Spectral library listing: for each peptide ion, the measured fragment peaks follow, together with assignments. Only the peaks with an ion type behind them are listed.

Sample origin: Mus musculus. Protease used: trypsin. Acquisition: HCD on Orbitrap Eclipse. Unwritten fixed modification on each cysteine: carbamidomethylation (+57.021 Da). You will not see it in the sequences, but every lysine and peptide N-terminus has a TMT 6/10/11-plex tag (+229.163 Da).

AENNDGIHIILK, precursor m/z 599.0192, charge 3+
110.071 = 100 imm. H
230.170 = 98 whole tag
376.276 = 72 y1
489.360 = 64 y2
830.384 = 27 b6
602.444 = 25 y3
943.468 = 18 b7
773.362 = 14 b5
915.473 = 11 a7
715.528 = 11 y4
301.207 = 7 b1
273.212 = 7 a1
430.250 = 6 b2
544.293 = 5 b3
541.268 = 4 b8^2 M+1
540.767 = 4 b8^2
Match confidence: 99%